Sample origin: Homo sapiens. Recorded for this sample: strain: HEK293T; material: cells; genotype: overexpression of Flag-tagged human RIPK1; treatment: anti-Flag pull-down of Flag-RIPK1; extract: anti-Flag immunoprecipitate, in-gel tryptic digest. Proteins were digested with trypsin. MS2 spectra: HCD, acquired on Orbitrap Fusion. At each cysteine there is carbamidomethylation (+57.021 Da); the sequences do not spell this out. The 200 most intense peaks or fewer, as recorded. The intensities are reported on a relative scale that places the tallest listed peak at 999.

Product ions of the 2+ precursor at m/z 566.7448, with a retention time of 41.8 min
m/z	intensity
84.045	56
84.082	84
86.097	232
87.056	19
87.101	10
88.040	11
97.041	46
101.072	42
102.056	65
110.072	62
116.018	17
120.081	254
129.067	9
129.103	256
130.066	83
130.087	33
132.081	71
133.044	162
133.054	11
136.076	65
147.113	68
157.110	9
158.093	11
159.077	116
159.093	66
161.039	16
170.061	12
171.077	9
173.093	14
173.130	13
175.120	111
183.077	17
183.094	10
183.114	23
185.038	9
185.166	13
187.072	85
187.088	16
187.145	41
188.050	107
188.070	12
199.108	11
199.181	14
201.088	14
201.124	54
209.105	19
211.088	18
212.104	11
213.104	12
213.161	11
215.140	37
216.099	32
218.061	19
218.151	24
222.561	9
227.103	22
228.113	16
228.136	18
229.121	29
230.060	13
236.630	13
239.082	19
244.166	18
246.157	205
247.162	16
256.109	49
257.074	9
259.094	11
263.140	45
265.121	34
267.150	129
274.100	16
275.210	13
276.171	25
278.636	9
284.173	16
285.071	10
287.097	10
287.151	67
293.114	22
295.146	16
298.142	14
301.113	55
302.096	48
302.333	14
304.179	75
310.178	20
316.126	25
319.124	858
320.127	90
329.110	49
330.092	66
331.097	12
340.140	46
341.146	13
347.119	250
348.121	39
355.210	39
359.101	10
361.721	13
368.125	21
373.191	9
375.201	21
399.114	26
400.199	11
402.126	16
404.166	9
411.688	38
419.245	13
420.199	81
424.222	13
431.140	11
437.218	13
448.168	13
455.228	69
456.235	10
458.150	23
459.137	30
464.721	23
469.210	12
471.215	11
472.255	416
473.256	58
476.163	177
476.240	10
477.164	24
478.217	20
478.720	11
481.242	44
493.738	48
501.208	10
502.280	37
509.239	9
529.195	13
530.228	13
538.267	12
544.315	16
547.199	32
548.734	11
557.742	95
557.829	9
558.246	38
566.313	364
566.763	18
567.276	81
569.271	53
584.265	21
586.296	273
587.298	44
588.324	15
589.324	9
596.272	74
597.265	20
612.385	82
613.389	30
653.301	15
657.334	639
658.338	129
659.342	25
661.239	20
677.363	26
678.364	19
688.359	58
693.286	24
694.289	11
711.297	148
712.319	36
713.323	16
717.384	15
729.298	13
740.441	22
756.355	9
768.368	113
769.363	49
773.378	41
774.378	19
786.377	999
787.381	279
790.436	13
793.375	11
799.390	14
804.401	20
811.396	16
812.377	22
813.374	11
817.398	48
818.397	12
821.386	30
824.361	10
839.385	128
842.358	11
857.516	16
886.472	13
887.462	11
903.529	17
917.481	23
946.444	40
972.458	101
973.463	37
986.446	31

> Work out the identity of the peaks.
imm(E-H2O) 84.045; imm(D) 88.040; imm(Q) 101.072; imm(E) 102.056; a1 133.044; y1-H2O 157.110; y1-NH3 158.093; imm(W) 159.093; y1 175.120; y4^2 236.630; internal PAE 298.142; a2 319.124; a2 13C 320.127; b2-H2O 329.110; internal QDP 341.146; b2 347.119; b2 13C 348.121; y3 375.201; y4-NH3 455.228; y4-NH3 13C 456.235; y4 472.255; y4 13C 473.256; y8-NH3^2 478.217; y8-NH3^2 13C 478.720; internal WAQD 501.208; parent-H2O^2 557.742; parent-H2O^2 13C 558.246; y5-H2O 569.271; b5 661.239; y7-H2O 768.368; y7 786.377; y7 13C 787.381; y8 972.458; y8 13C 973.463

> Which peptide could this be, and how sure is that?
CWAQDPAER 0.95

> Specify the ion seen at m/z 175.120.
Assignment for m/z 175.120: y1, i.e. the last residue (R), charge 1+.

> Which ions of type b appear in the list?
b2 and b5.